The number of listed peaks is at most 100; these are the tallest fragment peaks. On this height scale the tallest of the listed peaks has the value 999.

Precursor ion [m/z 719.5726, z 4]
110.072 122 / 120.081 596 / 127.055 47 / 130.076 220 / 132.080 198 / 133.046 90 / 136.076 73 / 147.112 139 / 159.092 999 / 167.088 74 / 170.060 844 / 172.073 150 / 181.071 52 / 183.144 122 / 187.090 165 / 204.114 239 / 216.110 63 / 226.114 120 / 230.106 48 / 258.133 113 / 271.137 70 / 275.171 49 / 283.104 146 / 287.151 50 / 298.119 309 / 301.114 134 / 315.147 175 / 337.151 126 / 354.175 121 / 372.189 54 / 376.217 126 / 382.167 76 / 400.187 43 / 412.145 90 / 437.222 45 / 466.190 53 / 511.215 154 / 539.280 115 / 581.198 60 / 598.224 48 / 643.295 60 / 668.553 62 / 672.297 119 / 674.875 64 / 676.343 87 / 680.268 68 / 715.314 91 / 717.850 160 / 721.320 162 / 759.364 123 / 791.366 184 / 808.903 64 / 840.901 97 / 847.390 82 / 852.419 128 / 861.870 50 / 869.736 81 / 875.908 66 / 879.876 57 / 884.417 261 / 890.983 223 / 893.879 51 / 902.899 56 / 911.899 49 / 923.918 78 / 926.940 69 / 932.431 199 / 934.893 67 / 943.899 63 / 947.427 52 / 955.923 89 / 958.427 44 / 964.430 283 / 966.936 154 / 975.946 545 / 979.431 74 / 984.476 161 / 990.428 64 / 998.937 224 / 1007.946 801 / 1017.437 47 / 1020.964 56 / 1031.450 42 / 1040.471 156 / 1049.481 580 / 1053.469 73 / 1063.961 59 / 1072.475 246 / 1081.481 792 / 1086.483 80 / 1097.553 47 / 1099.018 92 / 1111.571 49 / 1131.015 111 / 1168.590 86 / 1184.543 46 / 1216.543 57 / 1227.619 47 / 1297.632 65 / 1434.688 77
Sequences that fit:
#1 WQEGNVFSC[Carbamidomethyl]SVM[Oxidation]HEALH[Carbamidomethyl]NHYTQK [leaning, 65%]
#2 WQEGNVFSC[Carbamidomethyl]SVM[Oxidation]HEALHNH[Carbamidomethyl]YTQK [doubtful, 5%]
Localization is not certain.
Annotated peaks for the first candidate: 159.092 is immonium W; 1007.946 is y16++; 1081.481 is y17++; 120.081 is immonium F; 1049.481 is y17-CH4SO++; 975.946 is y16-CH4SO++; 298.119 is b2-NH3+; 964.430 is y15++; 884.417 is y14++; 1072.475 is y17-H2O++; 998.937 is y16-H2O++; 932.431 is y15-CH4SO++; 791.366 is y12++; 315.147 is b2+; 721.320 is y17+++; 984.476 is y7+; 717.850 is y11++; 172.073 is internal-GN; 283.104 is internal-EGN-H2O; 147.112 is y1+; 301.114 is internal-EGN; 852.419 is y14-CH4SO++; 376.217 is y3+; 759.364 is y12-CH4SO++; 110.072 is immonium H; 672.297 is y16+++; 539.280 is y4+; 1131.015 is y18++; 840.901 is y13++; 1099.018 is y18-CH4SO++; 715.314 is precursor-NH3++++; 955.923 is y15-NH3++; 676.343 is y5+; 1168.590 is y9+; 1434.688 is y11+; 136.076 is immonium Y; 875.908 is y14-NH3++; 1297.632 is y10+; 808.903 is y13-CH4SO++; 643.295 is y15+++; 1216.543 is y20++; 287.151 is a2+; 275.171 is y2+; 598.224 is b5-NH3+; 1097.553 is y8+; 1184.543 is y20-CH4SO++

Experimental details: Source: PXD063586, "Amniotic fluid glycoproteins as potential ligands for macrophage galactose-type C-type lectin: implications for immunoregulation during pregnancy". Sample species: Homo sapiens. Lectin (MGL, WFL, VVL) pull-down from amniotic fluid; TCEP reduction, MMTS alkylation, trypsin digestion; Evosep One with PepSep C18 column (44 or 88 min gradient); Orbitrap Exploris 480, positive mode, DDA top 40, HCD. Recorded for this sample: material: amniotic fluid. Digestion was done with trypsin. Data were collected on Orbitrap Exploris 480.